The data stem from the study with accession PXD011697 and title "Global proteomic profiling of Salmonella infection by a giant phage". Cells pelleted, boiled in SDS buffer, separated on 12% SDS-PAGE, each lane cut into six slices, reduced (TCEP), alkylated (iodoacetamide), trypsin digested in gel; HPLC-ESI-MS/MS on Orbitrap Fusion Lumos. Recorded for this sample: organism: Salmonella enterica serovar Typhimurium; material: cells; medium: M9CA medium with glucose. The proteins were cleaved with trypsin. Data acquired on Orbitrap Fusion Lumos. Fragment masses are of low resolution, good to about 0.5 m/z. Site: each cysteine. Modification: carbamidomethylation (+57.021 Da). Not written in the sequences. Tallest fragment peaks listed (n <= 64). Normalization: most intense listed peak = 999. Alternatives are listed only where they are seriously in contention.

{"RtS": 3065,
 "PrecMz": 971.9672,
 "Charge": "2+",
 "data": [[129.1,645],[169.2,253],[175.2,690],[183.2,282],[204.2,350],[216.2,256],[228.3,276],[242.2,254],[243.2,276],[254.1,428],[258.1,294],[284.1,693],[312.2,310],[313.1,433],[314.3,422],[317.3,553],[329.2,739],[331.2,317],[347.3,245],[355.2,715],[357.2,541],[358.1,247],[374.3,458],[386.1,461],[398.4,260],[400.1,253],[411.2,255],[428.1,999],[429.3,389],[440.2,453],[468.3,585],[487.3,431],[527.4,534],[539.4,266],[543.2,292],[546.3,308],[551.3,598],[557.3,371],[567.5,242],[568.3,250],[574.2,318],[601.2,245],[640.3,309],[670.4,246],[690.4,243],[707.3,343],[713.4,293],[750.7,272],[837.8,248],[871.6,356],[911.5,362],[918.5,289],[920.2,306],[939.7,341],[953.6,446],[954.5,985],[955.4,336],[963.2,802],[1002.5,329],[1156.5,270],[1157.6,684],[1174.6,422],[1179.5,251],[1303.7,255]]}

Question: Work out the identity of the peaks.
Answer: 175.2 is y1; 317.3 is y3; 546.3 is y5; 1002.5 is y9; 1174.6 is y11; 1303.7 is y12; 357.2 is b3; 527.4 is b5; 640.3 is b6; 228.3 is y2-H2O; 1156.5 is y11-H2O; 411.2 is b4-NH3; 169.2 is a2; 329.2 is a3; 963.2 is p-H2O++

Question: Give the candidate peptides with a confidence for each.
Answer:
1) VPCAVIEGDQQTVNDAAR - firm, 99%

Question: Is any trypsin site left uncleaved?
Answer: None present.

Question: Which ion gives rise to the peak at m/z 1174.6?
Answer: m/z 1174.6 is y11: the last 11 residues (GDQQTVNDAAR), charge 1+.

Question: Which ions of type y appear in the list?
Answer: y1, y3, y5, y9, y11 and y12.

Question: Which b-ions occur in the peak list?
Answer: b3, b5 and b6.